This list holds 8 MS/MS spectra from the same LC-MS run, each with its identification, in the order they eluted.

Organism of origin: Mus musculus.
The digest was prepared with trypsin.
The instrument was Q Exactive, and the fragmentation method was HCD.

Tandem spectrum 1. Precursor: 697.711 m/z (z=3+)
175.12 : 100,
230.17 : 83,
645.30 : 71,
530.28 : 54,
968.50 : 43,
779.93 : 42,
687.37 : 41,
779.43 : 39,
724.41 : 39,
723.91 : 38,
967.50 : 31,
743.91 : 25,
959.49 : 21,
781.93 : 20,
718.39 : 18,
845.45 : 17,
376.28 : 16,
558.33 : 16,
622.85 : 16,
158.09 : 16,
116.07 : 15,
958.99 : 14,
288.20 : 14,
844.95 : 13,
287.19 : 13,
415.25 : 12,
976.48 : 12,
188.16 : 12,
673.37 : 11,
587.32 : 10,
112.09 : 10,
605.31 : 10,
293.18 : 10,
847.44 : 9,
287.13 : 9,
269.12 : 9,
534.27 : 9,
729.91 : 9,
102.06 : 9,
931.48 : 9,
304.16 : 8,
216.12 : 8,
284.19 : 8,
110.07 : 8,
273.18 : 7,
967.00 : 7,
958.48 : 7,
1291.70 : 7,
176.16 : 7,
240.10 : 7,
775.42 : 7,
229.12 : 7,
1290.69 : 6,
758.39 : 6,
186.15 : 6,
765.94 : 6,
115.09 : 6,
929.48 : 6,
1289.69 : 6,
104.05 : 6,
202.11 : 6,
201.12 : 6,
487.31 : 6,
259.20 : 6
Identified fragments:
* 102.06 = imm. E
* 104.05 = imm. M
* 112.09 = imm. R-NH3
* 158.09 = y1-NH3
* 175.12 = y1
* 201.12 = int. DL-CO
* 229.12 = int. DL
* 230.17 = intact tag
* 259.20 = a1
* 287.13 = y2-NH3
* 287.19 = b1
* 304.16 = y2
* 415.25 = b2
* 487.31 = int. K(tmt)E
* 530.28 = b3
* 534.27 = y4
* 558.33 = b6++
* 605.31 = y5
* 622.85 = b7++
* 645.30 = b4
* 687.37 = b8++
* 718.39 = y6
* 723.91 = y10++
* 724.41 = y10++ isotope
* 743.91 = b9++
* 758.39 = b5
* 779.43 = b10++
* 779.93 = b10++ isotope
* 844.95 = b11++
* 845.45 = b11++ isotope
* 847.44 = y7
* 976.48 = y8
Best match: (tmt)-GQDDLK(tmt)EQ(deam)LAMVER
Certainty: 99%
Also possible: -
Modified residues: a TMT 6/10/11-plex tag on the N-terminus, a TMT 6/10/11-plex tag on K6 and deamidation on Q8; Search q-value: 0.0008; Organism: Mus musculus; Neutral mass: 2090.111 Da; Residues the ladder does not order: none

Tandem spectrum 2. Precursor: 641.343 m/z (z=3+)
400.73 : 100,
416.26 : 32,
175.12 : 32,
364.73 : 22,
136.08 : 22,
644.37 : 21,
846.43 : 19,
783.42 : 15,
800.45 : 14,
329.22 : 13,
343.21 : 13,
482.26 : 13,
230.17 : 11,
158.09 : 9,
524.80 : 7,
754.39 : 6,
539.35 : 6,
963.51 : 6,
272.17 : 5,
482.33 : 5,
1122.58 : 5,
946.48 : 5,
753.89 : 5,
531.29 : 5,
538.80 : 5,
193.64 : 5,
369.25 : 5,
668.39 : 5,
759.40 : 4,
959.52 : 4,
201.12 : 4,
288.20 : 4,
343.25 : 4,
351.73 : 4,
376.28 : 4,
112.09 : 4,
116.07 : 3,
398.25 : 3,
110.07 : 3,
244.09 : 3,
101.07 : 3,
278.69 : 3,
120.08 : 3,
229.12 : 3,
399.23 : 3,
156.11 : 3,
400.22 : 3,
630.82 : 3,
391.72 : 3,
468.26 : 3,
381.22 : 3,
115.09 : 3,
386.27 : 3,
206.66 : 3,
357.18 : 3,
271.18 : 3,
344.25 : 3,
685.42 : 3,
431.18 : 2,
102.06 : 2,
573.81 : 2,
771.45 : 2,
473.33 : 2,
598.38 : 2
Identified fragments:
* 101.07 = imm. Q
* 102.06 = imm. E
* 112.09 = imm. R-NH3
* 136.08 = imm. Y
* 158.09 = y1-NH3
* 175.12 = y1
* 193.64 = b1++
* 201.12 = int. IS
* 229.12 = int. DL
* 230.17 = intact tag
* 244.09 = int. DQ
* 271.18 = y2-NH3
* 278.69 = b3++
* 288.20 = y2
* 343.21 = b4++
* 357.18 = int. LDQ
* 386.27 = b1
* 391.72 = b5-H2O++
* 398.25 = y3-H2O
* 399.23 = y3-NH3
* 400.73 = b5++
* 416.26 = y3
* 431.18 = int. SDLD
* 482.26 = b6++
* 482.33 = b2-NH3
* 531.29 = y4
* 538.80 = b7++
* 539.35 = b3-NH3
* 630.82 = b9-H2O++
* 644.37 = y5
* 668.39 = b4-NH3
* 685.42 = b4
* 753.89 = b11++
* 754.39 = b11++ isotope
* 759.40 = y6
* 783.42 = b5-NH3
* 800.45 = b5
* 846.43 = y7
* 946.48 = b6-NH3
* 959.52 = y8
* 963.51 = b6
* 1122.58 = y9
Best match: (tmt)-RIGEDYISDLDQLR
Certainty: 99%
Also possible: -
Modified residues: a TMT 6/10/11-plex tag on the N-terminus; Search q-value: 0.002; Organism: Mus musculus; Neutral mass: 1921.007 Da; Residues the ladder does not order: I2-G3

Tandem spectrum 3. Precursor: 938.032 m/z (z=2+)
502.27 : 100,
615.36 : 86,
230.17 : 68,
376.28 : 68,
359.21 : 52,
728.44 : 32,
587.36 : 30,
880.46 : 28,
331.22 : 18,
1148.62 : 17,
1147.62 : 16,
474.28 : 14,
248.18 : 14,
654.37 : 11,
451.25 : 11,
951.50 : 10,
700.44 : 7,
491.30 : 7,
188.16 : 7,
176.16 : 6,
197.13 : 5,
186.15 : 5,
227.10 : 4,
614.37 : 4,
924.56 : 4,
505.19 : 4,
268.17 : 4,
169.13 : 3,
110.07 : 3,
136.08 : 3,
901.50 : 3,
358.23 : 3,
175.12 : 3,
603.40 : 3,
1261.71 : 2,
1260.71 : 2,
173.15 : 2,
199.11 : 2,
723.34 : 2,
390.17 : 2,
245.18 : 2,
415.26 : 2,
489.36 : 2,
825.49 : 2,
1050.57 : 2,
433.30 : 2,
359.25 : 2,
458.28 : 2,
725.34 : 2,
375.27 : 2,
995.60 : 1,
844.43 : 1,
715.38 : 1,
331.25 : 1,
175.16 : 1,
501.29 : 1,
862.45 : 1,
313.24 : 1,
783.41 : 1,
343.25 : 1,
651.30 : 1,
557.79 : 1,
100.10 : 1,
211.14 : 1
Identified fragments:
* 136.08 = imm. Y
* 169.13 = int. PV-CO
* 197.13 = int. PV
* 199.11 = int. PE-CO
* 211.14 = int. IP
* 227.10 = int. PE
* 230.17 = intact tag
* 268.17 = int. PVA
* 331.22 = a1
* 359.21 = b1
* 359.25 = y1-NH3
* 376.28 = y1
* 390.17 = int. PEY
* 474.28 = a2
* 491.30 = y2
* 502.27 = b2
* 505.19 = int. PEYD
* 587.36 = a3
* 615.36 = b3
* 654.37 = y3
* 700.44 = a4
* 728.44 = b4
* 783.41 = y4
* 825.49 = b5
* 862.45 = y5-H2O
* 880.46 = y5
* 924.56 = b6
* 951.50 = y6
* 995.60 = b7
* 1050.57 = y7
* 1147.62 = y8
* 1148.62 = y8 isotope
* 1260.71 = y9
* 1261.71 = y9 isotope
Best match: (tmt)-EE(me)IIPVAPEYDK(tmt)
Certainty: 90%
Also possible: -
Modified residues: a TMT 6/10/11-plex tag on the N-terminus, methylation on E2 and a TMT 6/10/11-plex tag on K12; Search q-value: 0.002; Organism: Mus musculus; Neutral mass: 1874.049 Da; Residues the ladder does not order: none

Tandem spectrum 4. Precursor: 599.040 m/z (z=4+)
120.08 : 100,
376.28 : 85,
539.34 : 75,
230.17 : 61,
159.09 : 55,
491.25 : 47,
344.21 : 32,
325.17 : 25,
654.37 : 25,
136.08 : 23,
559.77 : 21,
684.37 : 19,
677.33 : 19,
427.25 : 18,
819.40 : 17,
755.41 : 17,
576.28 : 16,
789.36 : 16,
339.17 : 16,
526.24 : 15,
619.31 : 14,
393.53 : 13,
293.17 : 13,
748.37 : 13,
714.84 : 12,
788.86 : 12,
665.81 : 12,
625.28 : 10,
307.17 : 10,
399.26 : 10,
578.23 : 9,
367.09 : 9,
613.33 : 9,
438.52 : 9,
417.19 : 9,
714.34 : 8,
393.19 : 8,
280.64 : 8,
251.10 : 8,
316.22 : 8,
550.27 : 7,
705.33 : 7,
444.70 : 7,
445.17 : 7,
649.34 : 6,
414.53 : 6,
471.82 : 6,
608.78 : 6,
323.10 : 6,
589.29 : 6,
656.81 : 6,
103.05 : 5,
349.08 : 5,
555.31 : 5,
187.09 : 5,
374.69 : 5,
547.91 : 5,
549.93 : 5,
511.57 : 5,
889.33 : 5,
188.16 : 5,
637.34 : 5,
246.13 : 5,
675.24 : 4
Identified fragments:
* 120.08 = imm. F
* 136.08 = imm. Y
* 159.09 = imm. W
* 230.17 = intact tag
* 316.22 = a1
* 344.21 = b1
* 376.28 = y1
* 427.25 = b2-CH4SO
* 491.25 = b2
* 539.34 = y2
* 608.78 = y9-NH3++
* 613.33 = b3-CH4SO
* 637.34 = y3-NH3
* 649.34 = a3
* 654.37 = y3
* 656.81 = y10-H2O++
* 665.81 = y10++
* 677.33 = b3
* 684.37 = b4-CH4SO
* 705.33 = y11-H2O++
* 714.34 = y11++
* 714.84 = y11++ isotope
* 748.37 = b4
* 755.41 = b5-CH4SO
* 819.40 = b5
Best match: (tmt)-NM(ox)WAAFPPDVGGNVDYK(tmt) plus a potassium ion in place of a proton (+37.956 Da), site not determined
Certainty: 90%
Also possible: -
Neutral mass: 2392.131 Da

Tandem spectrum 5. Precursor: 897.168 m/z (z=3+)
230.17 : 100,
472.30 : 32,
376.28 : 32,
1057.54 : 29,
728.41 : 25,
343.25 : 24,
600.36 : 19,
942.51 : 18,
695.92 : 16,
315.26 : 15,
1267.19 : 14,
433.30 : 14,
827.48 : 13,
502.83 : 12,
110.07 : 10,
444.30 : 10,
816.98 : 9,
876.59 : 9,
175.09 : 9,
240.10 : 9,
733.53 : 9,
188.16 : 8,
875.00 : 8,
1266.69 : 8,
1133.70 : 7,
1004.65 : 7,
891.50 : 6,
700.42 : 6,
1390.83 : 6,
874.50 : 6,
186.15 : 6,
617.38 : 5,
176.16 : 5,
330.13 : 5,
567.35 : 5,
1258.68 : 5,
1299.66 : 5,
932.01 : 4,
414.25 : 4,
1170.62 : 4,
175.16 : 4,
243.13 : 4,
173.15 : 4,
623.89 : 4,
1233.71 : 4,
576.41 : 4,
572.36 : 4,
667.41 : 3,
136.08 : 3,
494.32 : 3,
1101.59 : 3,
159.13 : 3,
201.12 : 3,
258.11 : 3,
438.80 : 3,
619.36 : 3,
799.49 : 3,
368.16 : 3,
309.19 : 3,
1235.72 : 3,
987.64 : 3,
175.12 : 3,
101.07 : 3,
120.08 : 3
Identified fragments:
* 101.07 = imm. Q
* 201.12 = int. SL
* 230.17 = intact tag
* 240.10 = int. EQ-H2O
* 243.13 = int. LE
* 258.11 = int. EQ
* 315.26 = a1
* 330.13 = int. VDD
* 343.25 = b1
* 376.28 = y1
* 438.80 = y3++
* 444.30 = a2
* 472.30 = b2
* 494.32 = y4-NH3++
* 502.83 = y4++
* 567.35 = y5++
* 572.36 = a3
* 600.36 = b3
* 623.89 = y6++
* 667.41 = y7++
* 695.92 = y8++
* 700.42 = a4
* 728.41 = b4
* 733.53 = y2
* 799.49 = a5
* 816.98 = y10++
* 827.48 = b5
* 874.50 = y11++
* 875.00 = y11++ isotope
* 876.59 = y3
* 891.50 = precursor-NH3+++
* 932.01 = y12++
* 942.51 = b6
* 1004.65 = y4
* 1057.54 = b7
* 1133.70 = y5
* 1170.62 = b8
* 1299.66 = b9
* 1390.83 = y8
Best match: (tmt)-LEQQVDDLEGSLEQE(me)K(tmt)K(tmt)
Certainty: 90%
Also possible: -
Modified residues: a TMT 6/10/11-plex tag on the N-terminus, methylation on E15, a TMT 6/10/11-plex tag on K16 and a TMT 6/10/11-plex tag on K17; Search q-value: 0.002; Neutral mass: 2688.482 Da; Residues the ladder does not order: none

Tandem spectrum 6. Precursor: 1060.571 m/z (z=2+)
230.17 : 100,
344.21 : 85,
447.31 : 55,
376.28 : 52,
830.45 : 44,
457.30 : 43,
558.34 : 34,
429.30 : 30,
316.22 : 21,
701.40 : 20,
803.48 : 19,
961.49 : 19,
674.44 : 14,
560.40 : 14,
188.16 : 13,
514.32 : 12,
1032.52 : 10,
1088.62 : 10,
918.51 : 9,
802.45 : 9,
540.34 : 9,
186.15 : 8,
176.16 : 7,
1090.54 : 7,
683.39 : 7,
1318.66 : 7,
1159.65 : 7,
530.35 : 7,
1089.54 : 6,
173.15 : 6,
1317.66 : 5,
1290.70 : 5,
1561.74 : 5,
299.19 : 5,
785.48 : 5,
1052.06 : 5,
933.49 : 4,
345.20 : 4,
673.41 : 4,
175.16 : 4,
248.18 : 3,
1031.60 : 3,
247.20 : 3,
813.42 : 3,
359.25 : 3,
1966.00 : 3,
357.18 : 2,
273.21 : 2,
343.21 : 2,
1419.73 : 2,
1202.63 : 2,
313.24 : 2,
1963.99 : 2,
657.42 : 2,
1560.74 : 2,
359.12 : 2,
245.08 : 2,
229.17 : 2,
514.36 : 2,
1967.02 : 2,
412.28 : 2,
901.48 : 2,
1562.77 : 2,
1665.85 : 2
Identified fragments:
* 230.17 = intact tag
* 245.08 = int. DE
* 316.22 = a1
* 344.21 = b1
* 357.18 = int. ENI
* 359.12 = int. DEN
* 359.25 = y1-NH3
* 376.28 = y1
* 429.30 = a2
* 447.31 = y2
* 457.30 = b2
* 530.35 = a3
* 540.34 = b3-H2O
* 558.34 = b3
* 560.40 = y3
* 657.42 = y4-NH3
* 673.41 = a4
* 674.44 = y4
* 683.39 = b4-H2O
* 701.40 = b4
* 785.48 = y5-H2O
* 802.45 = a5
* 803.48 = y5
* 813.42 = b5-NH3
* 830.45 = b5
* 901.48 = y6-NH3
* 918.51 = y6
* 933.49 = a6
* 961.49 = b6
* 1031.60 = y7
* 1032.52 = b7
* 1052.06 = precursor-NH3++
* 1088.62 = y8
* 1089.54 = b8
* 1090.54 = b8 isotope
* 1159.65 = y9
* 1202.63 = b9
* 1290.70 = y10
* 1317.66 = b10
* 1318.66 = b10 isotope
* 1419.73 = y11
* 1560.74 = b12
Best match: (tmt)-NLTE(me)EMAGLDENIAK(tmt)
Certainty: 90%
Also possible: -
Modified residues: a TMT 6/10/11-plex tag on the N-terminus, methylation on E4 and a TMT 6/10/11-plex tag on K15; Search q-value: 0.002; Neutral mass: 2119.127 Da; Residues the ladder does not order: none

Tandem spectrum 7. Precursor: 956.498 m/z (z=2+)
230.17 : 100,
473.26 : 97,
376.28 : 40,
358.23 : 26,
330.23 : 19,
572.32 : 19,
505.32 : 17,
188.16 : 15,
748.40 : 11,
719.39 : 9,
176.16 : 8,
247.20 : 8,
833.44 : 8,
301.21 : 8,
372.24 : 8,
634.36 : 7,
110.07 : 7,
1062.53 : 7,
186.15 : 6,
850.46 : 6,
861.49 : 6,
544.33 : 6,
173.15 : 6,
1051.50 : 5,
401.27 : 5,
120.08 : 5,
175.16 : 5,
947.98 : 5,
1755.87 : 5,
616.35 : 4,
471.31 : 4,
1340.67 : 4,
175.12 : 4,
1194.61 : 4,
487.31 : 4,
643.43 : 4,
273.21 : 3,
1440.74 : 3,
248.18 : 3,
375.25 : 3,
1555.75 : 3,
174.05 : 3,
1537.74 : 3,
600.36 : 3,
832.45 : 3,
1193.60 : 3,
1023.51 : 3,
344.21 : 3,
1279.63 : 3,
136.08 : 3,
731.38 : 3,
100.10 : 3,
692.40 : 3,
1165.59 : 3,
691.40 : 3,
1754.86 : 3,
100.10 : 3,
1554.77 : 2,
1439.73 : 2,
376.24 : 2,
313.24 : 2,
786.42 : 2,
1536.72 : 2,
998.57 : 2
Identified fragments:
* 120.08 = imm. F
* 230.17 = intact tag
* 330.23 = a1
* 358.23 = b1
* 376.28 = y1
* 473.26 = b2
* 487.31 = y2-H2O
* 505.32 = y2
* 544.33 = a3
* 572.32 = b3
* 616.35 = y3-H2O
* 634.36 = y3
* 691.40 = a4
* 719.39 = b4
* 731.38 = y4-NH3
* 748.40 = y4
* 833.44 = b5
* 861.49 = y5
* 947.98 = precursor-NH3++
* 1023.51 = a6
* 1051.50 = b6
* 1062.53 = y6-NH3
* 1193.60 = y7
* 1194.61 = y7 isotope
* 1340.67 = y8
* 1439.73 = y9
* 1440.74 = y9 isotope
* 1536.72 = b10
* 1537.74 = y10-NH3
* 1554.77 = y10
Best match: (tmt)-QDVFNW(diox)LNEEK(tmt)
Certainty: 90%
Also possible: -
Modified residues: a TMT 6/10/11-plex tag on the N-terminus, dioxidation on W6 and a TMT 6/10/11-plex tag on K11; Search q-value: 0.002; Organism: Mus musculus; Neutral mass: 1910.981 Da; Residues the ladder does not order: none

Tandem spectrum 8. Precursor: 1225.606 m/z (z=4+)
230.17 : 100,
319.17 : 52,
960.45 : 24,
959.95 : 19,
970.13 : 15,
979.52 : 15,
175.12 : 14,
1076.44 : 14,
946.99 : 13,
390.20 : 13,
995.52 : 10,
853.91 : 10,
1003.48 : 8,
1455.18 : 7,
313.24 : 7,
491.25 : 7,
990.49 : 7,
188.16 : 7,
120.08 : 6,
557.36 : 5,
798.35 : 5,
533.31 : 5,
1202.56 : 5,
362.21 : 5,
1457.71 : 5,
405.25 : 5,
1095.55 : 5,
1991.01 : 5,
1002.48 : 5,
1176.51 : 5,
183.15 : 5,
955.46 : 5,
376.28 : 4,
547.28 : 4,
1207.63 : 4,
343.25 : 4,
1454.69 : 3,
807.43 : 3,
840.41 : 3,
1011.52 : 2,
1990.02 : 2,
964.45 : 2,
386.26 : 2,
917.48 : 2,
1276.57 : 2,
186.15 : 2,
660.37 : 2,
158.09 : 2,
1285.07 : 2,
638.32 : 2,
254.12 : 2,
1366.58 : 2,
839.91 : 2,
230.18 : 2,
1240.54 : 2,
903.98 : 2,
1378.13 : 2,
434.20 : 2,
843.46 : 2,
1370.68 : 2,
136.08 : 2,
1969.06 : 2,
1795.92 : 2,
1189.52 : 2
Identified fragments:
* 120.08 = imm. F
* 136.08 = imm. Y
* 158.09 = y1-NH3
* 175.12 = y1
* 230.17 = intact tag
* 319.17 = y3
* 362.21 = a1
* 390.20 = b1
* 405.25 = int. PPPI
* 434.20 = y4
* 491.25 = b2
* 533.31 = int. PPPIQ
* 547.28 = y5
* 557.36 = int. QAK(tmt)
* 638.32 = b3
* 660.37 = y6
* 798.35 = b4
* 807.43 = y7
* 853.91 = b9++
* 946.99 = y17++
* 959.95 = b11++
* 960.45 = b11++ isotope
* 970.13 = b18+++
* 979.52 = y9
* 995.52 = y18++
* 1002.48 = b19+++
* 1076.44 = b6
* 1176.51 = b15++
* 1189.52 = b7
* 1207.63 = y11
* 1240.54 = b16++
* 1454.69 = b18++
* 1455.18 = b18++ isotope
* 1457.71 = y13
* 1795.92 = y16
* 1990.02 = y18
* 1991.01 = y18 isotope
Best match: (tmt)-C(cam)TFC(cam)YDLC(cam)K(tmt)PDASC(cam)DQAK(tmt)PPPIQSYLDTAFLLDGSR selected as M+2
Certainty: 98%
Also possible: -
Modified residues: a TMT 6/10/11-plex tag on the N-terminus, carbamidomethylation on C1, carbamidomethylation on C4, carbamidomethylation on C8, a TMT 6/10/11-plex tag on K9, carbamidomethylation on C14 and a TMT 6/10/11-plex tag on K18; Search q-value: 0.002; Organism: Mus musculus; Neutral mass: 4898.395 Da (M+2 peak); Residues the ladder does not order: Y5-D6, C8-K9, P10-D11, A12-D15, A17-K18, P21-Q23, S24-Y25, L26-D27, T28-A29, G34-S35